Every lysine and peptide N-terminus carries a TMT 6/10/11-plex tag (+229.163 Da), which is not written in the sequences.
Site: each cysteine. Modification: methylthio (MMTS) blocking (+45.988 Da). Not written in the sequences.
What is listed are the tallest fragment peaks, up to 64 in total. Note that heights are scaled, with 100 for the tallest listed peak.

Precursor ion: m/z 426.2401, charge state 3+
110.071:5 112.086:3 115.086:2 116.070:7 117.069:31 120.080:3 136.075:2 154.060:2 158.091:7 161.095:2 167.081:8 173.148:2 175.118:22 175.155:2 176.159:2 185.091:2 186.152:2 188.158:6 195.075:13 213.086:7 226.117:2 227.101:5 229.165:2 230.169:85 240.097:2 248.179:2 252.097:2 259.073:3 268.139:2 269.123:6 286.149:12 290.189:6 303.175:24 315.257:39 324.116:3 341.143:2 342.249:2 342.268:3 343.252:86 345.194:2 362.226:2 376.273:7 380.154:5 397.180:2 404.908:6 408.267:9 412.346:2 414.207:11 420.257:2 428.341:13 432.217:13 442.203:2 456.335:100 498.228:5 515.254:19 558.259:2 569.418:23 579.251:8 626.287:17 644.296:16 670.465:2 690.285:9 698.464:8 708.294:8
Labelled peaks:
- y1+ +R, 175.118
- y2+ +Q, 303.175
- y3+ +E, 432.217
- y4+ +M(ox), 579.251
- y5+ +E, 708.294
- b1+ +L, 343.252
- b2+ +L, 456.335
- b3+ +I, 569.418
- b4+ +E, 698.464
- y1-NH3+, 158.091
- y2-NH3+, 286.149
- y3-H2O+, 414.207
- y4-CH4SO+, 515.254
- y5-CH4SO+, 644.296
- y5-H2O+, 690.285
- a1+, 315.257
- a2+, 428.341
- a4+, 670.465
- prec-CH4SO+++, 404.908
- imm. R-NH3, 112.086
- whole tag, 230.169
Possible sequences:
* LLIEM(ox)EQR 99%
Mods: oxidation on M5; Formula: C52[13C]4H98N13[15N]O17S

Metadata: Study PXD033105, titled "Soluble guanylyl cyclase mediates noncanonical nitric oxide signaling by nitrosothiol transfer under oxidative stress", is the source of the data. The study's record names Mus musculus and Rattus norvegicus. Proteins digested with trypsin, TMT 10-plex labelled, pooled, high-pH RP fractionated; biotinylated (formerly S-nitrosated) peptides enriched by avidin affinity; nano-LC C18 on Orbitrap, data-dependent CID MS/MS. Protease for the digest: trypsin. The instrument used was Q Exactive HF.